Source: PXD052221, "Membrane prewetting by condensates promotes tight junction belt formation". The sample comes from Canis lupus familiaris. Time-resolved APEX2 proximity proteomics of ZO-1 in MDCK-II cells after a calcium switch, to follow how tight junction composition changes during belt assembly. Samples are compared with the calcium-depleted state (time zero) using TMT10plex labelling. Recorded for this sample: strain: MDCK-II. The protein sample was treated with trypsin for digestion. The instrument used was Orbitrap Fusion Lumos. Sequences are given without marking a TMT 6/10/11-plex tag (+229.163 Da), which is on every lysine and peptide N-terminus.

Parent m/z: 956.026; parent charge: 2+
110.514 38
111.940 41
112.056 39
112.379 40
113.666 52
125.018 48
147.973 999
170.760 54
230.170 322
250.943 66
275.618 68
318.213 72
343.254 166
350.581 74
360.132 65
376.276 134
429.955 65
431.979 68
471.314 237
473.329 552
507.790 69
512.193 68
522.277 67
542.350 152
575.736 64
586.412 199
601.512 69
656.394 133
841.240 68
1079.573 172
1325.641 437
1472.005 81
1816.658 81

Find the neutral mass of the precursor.
The expression (m/z − 1.00728) × 2 evaluates to 1910.037 Da.

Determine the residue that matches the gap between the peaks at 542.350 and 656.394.
Observed difference: 114.044. Matching residue: asparagine (N). Residue mass: 114.043.

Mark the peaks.
376.276 → y1 +K
473.329 → y2 +P
586.412 → y3 +I
343.254 → b1 +L
471.314 → b2 +Q
542.350 → b3 +A
656.394 → b4 +N
1079.573 → b7 +FFE
1325.641 → b9 +MD
230.170 → intact tag

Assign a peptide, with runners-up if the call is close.
- LQANFFEMDIPK | 99%

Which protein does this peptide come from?
Protein argonaute-2 (AGO2, A0A8I3RZ88), residues 95 to 106.

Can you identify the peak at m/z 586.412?
m/z 586.412: y3, the last 3 residues (IPK), charge 1+.